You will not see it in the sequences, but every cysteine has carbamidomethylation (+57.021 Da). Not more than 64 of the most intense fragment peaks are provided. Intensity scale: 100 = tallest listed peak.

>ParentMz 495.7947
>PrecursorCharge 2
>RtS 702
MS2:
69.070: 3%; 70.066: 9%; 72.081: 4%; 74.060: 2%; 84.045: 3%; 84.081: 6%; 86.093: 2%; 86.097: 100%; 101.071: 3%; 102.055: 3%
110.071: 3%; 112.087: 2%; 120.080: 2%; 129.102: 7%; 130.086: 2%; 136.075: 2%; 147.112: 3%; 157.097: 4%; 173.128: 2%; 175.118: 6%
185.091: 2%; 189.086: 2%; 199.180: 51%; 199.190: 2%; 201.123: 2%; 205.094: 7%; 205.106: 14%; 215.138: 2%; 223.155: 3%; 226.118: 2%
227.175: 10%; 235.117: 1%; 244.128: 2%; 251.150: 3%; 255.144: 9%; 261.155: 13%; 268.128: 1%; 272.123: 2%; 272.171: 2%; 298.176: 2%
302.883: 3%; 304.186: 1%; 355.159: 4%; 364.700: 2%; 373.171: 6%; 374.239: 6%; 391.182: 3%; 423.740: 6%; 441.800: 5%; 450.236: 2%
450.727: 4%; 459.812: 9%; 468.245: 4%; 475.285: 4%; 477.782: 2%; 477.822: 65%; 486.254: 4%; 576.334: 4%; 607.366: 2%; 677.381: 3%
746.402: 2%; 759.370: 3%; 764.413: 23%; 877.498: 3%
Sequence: IISTTTLNK - 99%
Formula: C43H79N11O15; Calculated mass: 989.5757 Da; Intensity explained: 54%; Residues the ladder does not order: none
Ion assignments:
74.060 imm T
84.081 imm K-17
86.097 imm L/I
129.102 y1-18
130.086 y1-17
147.112 y1
173.128 int(IS-28)
189.086 int(ST)
199.180 a2
201.123 int(IS)
215.138 int(TL)
227.175 b2
244.128 y2-17
261.155 y2
374.239 y3
391.182 int(STTT)
475.285 y4
576.334 y5
677.381 y6
746.402 y7-18
764.413 y7
877.498 y8

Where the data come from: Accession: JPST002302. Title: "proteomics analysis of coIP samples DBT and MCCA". The material is from Mus musculus. Experimental condition: genotype: wild type; treatment: IgG control pull-down. Digest: trypsin. Tandem mass spectra were obtained on Q Exactive by means of HCD fragmentation.